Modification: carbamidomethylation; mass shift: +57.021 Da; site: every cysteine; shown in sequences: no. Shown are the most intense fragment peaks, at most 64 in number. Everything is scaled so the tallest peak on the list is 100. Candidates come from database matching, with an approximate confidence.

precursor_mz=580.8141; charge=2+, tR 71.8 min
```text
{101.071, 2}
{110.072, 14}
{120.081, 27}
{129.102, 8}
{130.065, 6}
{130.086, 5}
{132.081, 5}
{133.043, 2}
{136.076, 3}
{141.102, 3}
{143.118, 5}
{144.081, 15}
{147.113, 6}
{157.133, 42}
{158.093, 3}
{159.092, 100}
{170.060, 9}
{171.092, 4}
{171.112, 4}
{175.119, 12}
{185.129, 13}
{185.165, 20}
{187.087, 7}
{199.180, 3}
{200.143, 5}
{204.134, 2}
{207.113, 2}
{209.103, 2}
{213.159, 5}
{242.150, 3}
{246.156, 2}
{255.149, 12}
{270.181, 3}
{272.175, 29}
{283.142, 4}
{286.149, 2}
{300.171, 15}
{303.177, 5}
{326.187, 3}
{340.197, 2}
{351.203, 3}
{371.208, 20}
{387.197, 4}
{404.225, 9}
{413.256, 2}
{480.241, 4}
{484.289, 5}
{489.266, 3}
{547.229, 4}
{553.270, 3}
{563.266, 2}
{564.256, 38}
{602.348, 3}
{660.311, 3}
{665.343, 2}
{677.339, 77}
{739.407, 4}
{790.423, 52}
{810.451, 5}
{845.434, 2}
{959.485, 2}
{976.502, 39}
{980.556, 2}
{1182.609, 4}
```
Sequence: AIWLLCTGAR
Confidence: 0.99
Modified residues: only the fixed ones
Calculated mass: 1159.6172 Da
Precursor mass error: -3.1 ppm
Intensity explained: 69%
Bond coverage: 8 of 9
Protein: Small ribosomal subunit protein uS7 (RPS5, P46782)
Measured neutral mass: 1159.614 Da
Order not fixed by the main ion series: A1-I2
Ion assignments: [(133.043, "immonium C(cam)"), (157.133, "a2"), (158.093, "y1-NH3"), (159.092, "immonium W"), (175.119, "y1"), (185.129, "b2"), (246.156, "y2"), (272.175, "internal-IW-CO"), (286.149, "y3-NH3"), (300.171, "internal-IW"), (303.177, "y3"), (371.208, "b3"), (387.197, "y4-NH3"), (404.225, "y4"), (413.256, "internal-IWL"), (480.241, "y8-NH3^2"), (484.289, "b4"), (547.229, "y5-NH3"), (564.256, "y5"), (660.311, "y6-NH3"), (677.339, "y6"), (790.423, "y7"), (959.485, "y8-NH3"), (976.502, "y8")]

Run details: Taxon: Homo sapiens. Sample details: material: liver tissue; method: LC-MS/MS, Q Exactive HF. Fragmentation: HCD.